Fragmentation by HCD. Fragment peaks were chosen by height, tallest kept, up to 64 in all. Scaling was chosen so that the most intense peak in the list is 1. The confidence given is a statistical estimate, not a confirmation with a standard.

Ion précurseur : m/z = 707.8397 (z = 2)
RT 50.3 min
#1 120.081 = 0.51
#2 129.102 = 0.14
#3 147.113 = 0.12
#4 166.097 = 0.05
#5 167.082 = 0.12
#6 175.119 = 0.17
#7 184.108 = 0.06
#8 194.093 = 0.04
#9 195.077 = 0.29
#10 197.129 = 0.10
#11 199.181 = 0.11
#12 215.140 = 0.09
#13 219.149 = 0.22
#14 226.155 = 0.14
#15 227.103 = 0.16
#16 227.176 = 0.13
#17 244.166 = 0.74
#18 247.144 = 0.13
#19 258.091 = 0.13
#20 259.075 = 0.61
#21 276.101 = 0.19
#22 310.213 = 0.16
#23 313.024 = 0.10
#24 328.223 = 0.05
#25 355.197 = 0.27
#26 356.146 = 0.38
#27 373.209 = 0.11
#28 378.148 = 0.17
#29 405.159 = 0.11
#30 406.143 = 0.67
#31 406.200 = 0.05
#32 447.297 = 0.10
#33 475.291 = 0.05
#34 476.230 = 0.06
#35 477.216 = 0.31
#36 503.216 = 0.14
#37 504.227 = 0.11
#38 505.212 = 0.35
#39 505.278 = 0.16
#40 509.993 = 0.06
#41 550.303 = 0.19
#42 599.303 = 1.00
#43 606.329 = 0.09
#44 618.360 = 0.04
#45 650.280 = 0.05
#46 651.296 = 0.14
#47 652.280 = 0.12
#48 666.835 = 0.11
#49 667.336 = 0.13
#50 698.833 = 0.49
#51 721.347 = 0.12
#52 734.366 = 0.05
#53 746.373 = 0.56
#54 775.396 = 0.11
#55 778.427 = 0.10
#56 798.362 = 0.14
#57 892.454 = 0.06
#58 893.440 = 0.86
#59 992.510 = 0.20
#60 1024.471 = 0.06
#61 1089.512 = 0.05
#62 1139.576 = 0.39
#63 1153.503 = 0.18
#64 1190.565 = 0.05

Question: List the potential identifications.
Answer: QM[Oxidation]FVFFPEEPK
Estimated probability: 99%

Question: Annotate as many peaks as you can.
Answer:
  120.081 imm(F)
  129.102 y1-H2O
  147.113 y1
  219.149 internal FV-CO
  226.155 y2-H2O
  227.103 internal PE
  244.166 y2
  247.144 internal FV
  258.091 b2-H2O
  259.075 b2-NH3
  276.101 b2
  355.197 y3-H2O
  356.146 internal PEE
  373.209 y3
  405.159 b3-H2O
  406.143 b3-NH3
  503.216 internal FPEE
  504.227 b4-H2O
  505.212 b4-NH3
  599.303 y5
  651.296 b5-H2O
  652.280 b5-NH3
  698.833 p-H2O 2+
  746.373 y6
  798.362 b6-H2O
  893.440 y7
  992.510 y8
  1139.576 y9
  1153.503 b9-H2O

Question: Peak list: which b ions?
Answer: b2.

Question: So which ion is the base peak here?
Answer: The peak at m/z 599.303 belongs to y5, i.e. the last 5 residues (PEEPK), charge 1+.

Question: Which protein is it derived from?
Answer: DNA-directed RNA polymerases I, II, and III subunit RPABC1 (POLR2E, P19388), residues 71 to 81.